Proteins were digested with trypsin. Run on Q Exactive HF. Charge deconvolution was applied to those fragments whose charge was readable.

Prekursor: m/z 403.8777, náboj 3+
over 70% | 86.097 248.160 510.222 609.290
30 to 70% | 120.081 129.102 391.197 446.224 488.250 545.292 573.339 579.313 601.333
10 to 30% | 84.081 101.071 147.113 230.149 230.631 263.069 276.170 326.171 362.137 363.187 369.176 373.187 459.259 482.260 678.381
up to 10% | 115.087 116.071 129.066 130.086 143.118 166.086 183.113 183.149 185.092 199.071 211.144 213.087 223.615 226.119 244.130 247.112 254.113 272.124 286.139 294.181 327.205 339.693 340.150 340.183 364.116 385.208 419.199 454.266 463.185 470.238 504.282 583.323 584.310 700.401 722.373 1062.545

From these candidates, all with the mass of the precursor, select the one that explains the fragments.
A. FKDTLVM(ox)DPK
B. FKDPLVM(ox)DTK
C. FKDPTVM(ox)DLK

Candidate B: FKDPLVM(ox)DTK. Matches (b and y ions) = 4 for A, 12 for B and 6 for C.

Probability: 99%
Fragment assignments: 147.11 is y1, 248.16 is y2, 363.19 is y3, 510.22 is y4, 609.29 is y5, 722.37 is y6, 1062.55 is y9, 276.17 is b2, 391.20 is b3, 488.25 is b4, 601.33 is b5, 700.40 is b6, 129.10 is y1-H2O, 130.09 is y1-NH3, 230.15 is y2-H2O, 116.07 is y2-NH3^2, 446.22 is y4-CH4SO, 545.29 is y5-CH4SO, 373.19 is b3-H2O, 470.24 is b4-H2O, 583.32 is b5-H2O, 584.31 is b5-NH3, 573.34 is a5, 183.15 is internal PL-CO, 185.09 is internal DP-CO, 211.14 is internal PL, 213.09 is internal DP, 244.13 is internal KD, 247.11 is internal VM(ox), 263.07 is internal M(ox)D, 326.17 is internal DPL, 362.14 is internal VM(ox)D, 364.12 is internal M(ox)DT, 454.27 is internal KDPL, 463.19 is internal VM(ox)DT, 84.08 is immonium K-NH3, 86.10 is immonium L/I, 120.08 is immonium F